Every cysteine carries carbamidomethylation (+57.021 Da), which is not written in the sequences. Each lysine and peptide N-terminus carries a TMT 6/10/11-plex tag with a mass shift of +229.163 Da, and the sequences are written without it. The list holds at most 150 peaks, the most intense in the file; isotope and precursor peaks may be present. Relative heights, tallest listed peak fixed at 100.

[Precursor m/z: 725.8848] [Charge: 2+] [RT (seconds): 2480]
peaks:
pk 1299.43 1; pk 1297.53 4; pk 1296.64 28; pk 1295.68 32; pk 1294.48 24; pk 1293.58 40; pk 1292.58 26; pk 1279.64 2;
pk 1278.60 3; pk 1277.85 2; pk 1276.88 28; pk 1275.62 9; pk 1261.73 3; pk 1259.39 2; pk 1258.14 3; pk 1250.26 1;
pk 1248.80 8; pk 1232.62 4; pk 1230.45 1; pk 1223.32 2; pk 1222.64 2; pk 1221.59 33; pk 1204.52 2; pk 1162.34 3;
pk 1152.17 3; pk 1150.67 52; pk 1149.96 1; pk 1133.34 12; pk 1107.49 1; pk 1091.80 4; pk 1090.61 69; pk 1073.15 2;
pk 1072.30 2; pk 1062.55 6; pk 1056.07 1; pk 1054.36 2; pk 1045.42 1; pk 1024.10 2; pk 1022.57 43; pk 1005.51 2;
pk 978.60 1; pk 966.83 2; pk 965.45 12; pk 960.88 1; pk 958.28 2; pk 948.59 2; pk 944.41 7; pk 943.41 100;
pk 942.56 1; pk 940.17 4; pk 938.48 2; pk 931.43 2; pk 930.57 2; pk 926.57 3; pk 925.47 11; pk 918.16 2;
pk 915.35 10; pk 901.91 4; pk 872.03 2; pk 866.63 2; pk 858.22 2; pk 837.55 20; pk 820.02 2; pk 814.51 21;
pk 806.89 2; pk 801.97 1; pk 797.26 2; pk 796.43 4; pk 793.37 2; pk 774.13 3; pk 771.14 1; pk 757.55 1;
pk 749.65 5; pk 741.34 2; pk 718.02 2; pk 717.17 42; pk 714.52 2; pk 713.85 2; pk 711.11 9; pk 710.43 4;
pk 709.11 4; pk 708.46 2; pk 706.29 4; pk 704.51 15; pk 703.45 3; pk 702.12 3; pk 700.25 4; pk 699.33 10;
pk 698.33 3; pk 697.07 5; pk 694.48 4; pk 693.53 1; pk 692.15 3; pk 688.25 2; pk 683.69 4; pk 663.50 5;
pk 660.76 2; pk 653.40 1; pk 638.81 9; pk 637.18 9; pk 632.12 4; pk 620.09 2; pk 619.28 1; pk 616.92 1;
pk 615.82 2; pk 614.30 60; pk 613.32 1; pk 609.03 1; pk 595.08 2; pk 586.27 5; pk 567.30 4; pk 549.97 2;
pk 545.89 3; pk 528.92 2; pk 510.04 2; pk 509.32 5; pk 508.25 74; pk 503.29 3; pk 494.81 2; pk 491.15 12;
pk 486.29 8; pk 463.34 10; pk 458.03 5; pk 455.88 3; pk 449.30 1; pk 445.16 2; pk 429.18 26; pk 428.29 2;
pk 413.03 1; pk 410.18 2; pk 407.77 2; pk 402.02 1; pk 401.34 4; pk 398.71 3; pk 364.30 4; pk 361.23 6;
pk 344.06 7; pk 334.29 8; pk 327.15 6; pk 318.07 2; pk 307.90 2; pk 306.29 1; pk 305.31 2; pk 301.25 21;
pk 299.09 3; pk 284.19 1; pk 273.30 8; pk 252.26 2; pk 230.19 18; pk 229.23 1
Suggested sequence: AQGQLSEFWR (very strong)
PTMs: only the fixed ones
Elemental formula: C63[13C]4H100N17[15N]O18
Monoisotopic mass: 1449.7568 Da
Matched intensity: 54%
Bond coverage: 8 of 9
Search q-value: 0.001
From protein: Cathepsin E (Ctse, P70269)
Position in protein: 39-48
Order not shown by the fragments: L5-S6
Explained peaks: 273.30: a1 | 301.25: b1 | 361.23: y2 | 401.34: a2 | 429.18: b2 | 486.29: b3 | 491.15: y3-NH3 | 508.25: y3 | 509.32: y3 M+1 | 614.30: b4 | 637.18: y4 | 706.29: y5-H2O | 710.43: b5-NH3 | 717.17: prec-H2O++ | 796.43: b6-H2O | 797.26: b6-H2O M+1 | 814.51: b6 | 837.55: y6 | 925.47: b7-H2O | 943.41: b7 | 944.41: b7 M+1 | 965.45: y7 | 1022.57: y8 | 1090.61: b8 | 1091.80: b8 M+1 | 1150.67: y9 | 1276.88: b9 | 1277.85: b9 M+1

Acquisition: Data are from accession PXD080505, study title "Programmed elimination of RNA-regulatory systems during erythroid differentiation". Organisms in this study: Homo sapiens and Mus musculus. The sample: material: sorted blood reticulocytes; method: TMT multiplexed, SPS-MS3 with FAIMS; fraction: BPRP fraction 08. The enzyme used for digestion was trypsin. The experiment used CID for fragmentation. MS2 resolution: low (0.5 m/z tolerance).